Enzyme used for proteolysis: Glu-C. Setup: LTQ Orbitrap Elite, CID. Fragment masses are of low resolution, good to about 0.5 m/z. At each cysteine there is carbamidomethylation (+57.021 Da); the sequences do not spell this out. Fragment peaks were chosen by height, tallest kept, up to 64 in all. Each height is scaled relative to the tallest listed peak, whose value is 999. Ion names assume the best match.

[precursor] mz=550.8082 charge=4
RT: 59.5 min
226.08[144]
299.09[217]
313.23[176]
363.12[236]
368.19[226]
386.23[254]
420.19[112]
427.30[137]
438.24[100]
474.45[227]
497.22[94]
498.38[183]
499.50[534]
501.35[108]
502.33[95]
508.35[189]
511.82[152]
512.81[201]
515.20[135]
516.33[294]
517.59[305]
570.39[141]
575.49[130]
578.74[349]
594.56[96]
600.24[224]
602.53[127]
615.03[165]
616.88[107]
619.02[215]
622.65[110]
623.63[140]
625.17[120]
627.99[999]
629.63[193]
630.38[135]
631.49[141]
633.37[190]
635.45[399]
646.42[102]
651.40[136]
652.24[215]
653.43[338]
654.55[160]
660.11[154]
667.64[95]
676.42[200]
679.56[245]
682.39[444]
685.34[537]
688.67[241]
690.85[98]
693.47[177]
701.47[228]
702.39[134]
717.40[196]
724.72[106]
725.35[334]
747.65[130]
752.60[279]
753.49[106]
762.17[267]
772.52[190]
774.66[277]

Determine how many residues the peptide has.
20 residues in total.

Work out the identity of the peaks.
b4 427.30
y4 474.45
b10-H2O++ 517.59
y10++ 575.49
y5 602.53
b6-H2O 635.45
b6 653.43
b6 isotope 654.55
y18+++ 682.39
b19+++ 685.34
y6 717.40
y13++ 725.35
b7 752.60
b7 isotope 753.49
y14++ 774.66

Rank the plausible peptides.
GVNRLLVGNKSDMVDKKVVE
Probability correct: 99%

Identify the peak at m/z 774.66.
mz=774.66; ion=y14++; description=the last 14 residues (VGNKSDMVDKKVVE), charge 2+

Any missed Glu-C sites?
No, none.

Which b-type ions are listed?
b4, b6, b7 and b19.

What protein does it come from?
GTP-binding protein ypt1 (ypt1, P11620), residues 113 to 132.